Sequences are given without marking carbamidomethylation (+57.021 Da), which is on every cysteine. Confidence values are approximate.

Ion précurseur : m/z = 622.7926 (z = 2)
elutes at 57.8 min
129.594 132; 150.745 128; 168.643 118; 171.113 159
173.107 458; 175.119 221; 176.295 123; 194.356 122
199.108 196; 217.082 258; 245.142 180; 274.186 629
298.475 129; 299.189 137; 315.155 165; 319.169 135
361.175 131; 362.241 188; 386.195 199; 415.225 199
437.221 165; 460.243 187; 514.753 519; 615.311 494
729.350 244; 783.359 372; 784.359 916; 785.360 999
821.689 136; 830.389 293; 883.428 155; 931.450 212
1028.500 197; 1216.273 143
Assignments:
175.119 y1
217.082 b2
274.186 y2
514.753 y9(2+)
615.311 y5
729.350 y6
830.389 y7
931.450 y8
1028.500 y9
Ranked matches: {"TDPTTNPEDVR": "99%"}
Modifications: none; Mass error: +2.1 ppm; Intensity explained: 34%; Bonds covered: 7 of 10; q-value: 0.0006; Species: Physcomitrium patens; Order not fixed by the main ion series: T1-D2, P7-D9

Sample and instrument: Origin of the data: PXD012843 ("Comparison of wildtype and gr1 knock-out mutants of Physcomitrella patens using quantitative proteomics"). Taxonomy: Physcomitrium patens. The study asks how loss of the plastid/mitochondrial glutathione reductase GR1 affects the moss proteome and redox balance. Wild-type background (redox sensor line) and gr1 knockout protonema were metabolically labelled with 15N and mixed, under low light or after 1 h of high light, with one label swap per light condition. Experimental condition: material: protonema; treatment: low light; mixed genotypes: wild type background (plastid roGFP2 sensor line) and gr1 knockout. Digestion was done with trypsin. These are HCD spectra acquired on Q Exactive.